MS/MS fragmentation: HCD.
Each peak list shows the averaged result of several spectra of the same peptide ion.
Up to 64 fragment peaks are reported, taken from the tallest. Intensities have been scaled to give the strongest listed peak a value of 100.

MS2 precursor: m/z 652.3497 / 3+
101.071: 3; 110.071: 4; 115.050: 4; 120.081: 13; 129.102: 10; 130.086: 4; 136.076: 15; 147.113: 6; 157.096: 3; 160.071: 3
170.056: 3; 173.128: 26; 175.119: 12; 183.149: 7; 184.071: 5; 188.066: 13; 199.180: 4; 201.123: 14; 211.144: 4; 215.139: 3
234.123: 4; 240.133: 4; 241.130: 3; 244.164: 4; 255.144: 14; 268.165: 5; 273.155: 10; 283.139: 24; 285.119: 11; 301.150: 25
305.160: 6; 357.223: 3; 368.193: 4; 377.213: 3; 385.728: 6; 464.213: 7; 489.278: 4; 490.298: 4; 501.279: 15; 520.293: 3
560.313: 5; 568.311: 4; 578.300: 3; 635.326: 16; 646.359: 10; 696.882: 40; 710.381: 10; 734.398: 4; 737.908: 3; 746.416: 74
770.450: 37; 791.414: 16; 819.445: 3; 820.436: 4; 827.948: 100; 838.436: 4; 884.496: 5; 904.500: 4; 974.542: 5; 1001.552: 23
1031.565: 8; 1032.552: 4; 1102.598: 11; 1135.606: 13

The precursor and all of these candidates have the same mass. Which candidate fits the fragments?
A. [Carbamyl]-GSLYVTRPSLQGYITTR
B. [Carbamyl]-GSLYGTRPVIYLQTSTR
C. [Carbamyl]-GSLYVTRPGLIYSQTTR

[Carbamyl]-GSLYVTRPSLQGYITTR, option A.

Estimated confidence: 99%
Peak identities: 101.071 = immonium Q, 136.076 = immonium Y, 160.071 = a2, 170.056 = b2-H2O, 173.128 = int(SL-CO), 175.119 = y1, 188.066 = b2, 201.123 = int(SL), 215.139 = int(IT), 273.155 = a3, 283.139 = b3-H2O, 301.150 = b3, 357.223 = int(VTR), 377.213 = y3, 464.213 = b4, 490.298 = y4, 520.293 = int(YVTR), 568.311 = y10^2, 646.359 = y11^2, 696.882 = y12^2, 710.381 = y6, 737.908 = y13-NH3^2, 746.416 = y13^2, 820.436 = b7, 827.948 = y14^2, 838.436 = y7, 884.496 = y15^2, 1135.606 = y10